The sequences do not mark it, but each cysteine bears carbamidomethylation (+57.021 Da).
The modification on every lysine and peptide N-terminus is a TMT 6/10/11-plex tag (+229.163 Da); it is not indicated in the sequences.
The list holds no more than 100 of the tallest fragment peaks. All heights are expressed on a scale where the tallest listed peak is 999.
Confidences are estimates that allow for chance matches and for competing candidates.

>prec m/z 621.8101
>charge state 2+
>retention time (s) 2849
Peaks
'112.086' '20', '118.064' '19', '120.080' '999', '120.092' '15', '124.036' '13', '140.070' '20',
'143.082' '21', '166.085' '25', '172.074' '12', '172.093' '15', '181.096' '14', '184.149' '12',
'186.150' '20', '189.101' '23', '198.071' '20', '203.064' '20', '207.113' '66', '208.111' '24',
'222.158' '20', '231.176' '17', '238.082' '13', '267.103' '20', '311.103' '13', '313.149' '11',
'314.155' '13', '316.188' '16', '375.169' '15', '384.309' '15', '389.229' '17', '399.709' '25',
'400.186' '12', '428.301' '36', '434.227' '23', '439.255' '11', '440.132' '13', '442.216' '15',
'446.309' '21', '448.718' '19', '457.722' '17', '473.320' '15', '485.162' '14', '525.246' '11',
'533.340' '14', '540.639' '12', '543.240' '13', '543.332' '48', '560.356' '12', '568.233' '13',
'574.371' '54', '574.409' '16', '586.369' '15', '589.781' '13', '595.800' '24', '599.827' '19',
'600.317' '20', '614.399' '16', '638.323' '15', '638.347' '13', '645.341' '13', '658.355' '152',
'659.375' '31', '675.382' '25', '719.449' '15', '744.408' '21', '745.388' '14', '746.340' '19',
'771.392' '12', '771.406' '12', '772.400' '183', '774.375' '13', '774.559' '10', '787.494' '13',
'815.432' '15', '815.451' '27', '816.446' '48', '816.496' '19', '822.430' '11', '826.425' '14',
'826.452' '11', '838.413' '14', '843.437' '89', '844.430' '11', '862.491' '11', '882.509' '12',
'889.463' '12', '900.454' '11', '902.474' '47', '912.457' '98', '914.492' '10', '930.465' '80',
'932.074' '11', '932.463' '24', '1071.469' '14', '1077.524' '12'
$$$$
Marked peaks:
166.085  y1 +F
313.149  y2 +F
400.186  y3 +S
428.301  b2 +VV
543.332  b3 +D
658.355  b4 +D
772.400  b5 +N
843.437  b6 +A
930.465  b7 +S
1077.524  b8 +F
568.233  y5-NH3
826.425  b6-NH3
912.457  b7-H2O
744.408  a5
902.474  a7
120.080  imm F
What it could be:
- VVDDNASFF 99%
Modifications: only the fixed ones
Molecular formula: C54[13C]4H84N11[15N]O18
Monoisotopic mass: 1241.6131 Da
Cleavages seen: 7 of 8
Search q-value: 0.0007
Protein: Uncharacterized protein (HaLaN_00599, A0A699YDY8)
Protein positions: 344-352
Precursor neutral mass: 1241.606 Da
Order not fixed by the main ion series: V1-V2

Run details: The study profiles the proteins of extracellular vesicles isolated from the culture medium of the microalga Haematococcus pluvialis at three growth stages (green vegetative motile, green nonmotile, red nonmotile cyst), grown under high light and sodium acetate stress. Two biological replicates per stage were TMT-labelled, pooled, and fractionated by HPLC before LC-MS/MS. The proteins underwent trypsin digestion.